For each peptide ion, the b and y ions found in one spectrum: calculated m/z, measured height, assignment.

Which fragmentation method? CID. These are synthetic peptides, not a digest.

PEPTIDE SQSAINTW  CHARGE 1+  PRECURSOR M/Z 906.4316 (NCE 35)
    303.130 <2> [b3]
    306.145 <4> [y2]
    374.167 <12> [b4]
    420.188 <9> [y3]
    487.251 <73> [b5]
    533.272 <13> [y4]
    601.294 <34> [b6]
    604.309 <7> [y5]
    691.341 <25> [y6]
    702.342 <100> [b7]

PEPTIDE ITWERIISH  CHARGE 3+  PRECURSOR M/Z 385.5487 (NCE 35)
    156.077 <2> [y1]
    215.139 <15> [b2]
    313.193 <1> [y5²⁺]
    377.714 <3> [y6²⁺]
    470.754 <100> [y7²⁺]
    521.277 <68> [y8²⁺]

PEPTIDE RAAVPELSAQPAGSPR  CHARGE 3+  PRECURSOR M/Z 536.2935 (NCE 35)
    272.172 <4> [y2]
    292.661 <30> [y6²⁺]
    356.690 <6> [y7²⁺]
    359.204 <4> [y3]
    369.219 <8> [b7²⁺]
    392.209 <2> [y8²⁺]
    398.251 <14> [b4]
    412.735 <11> [b8²⁺]
    416.225 <8> [y4]
    435.725 <5> [y9²⁺]
    448.253 <23> [b9²⁺]
    487.262 <6> [y5]
    492.267 <2> [y10²⁺]
    512.283 <58> [b10²⁺]
    560.809 <5> [b11²⁺]
    584.315 <100> [y6]
    596.328 <6> [b12²⁺]
    605.315 <2> [y12²⁺]
    624.346 <12> [b6]
    668.354 <10> [b14²⁺]
    712.374 <21> [y7]
    737.430 <12> [b7]
    783.411 <3> [y8]
    824.462 <10> [b8]
    870.443 <2> [y9]
    895.500 <6> [b9]
    1023.558 <14> [b10]

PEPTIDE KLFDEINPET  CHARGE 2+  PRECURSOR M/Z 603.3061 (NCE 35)
    242.186 <1> [b2]
    249.108 <2> [y2]
    346.161 <44> [y3]
    389.255 <4> [b3]
    430.729 <2> [b7²⁺]
    460.204 <29> [y4]
    479.256 <7> [b8²⁺]
    504.282 <9> [b4]
    543.777 <61> [b9²⁺]
    573.288 <8> [y5]
    633.324 <5> [b5]
    702.330 <5> [y6]
    746.408 <48> [b6]
    817.357 <4> [y7]
    860.451 <100> [b7]
    957.504 <4> [b8]
    964.426 <2> [y8]
    1086.547 <16> [b9]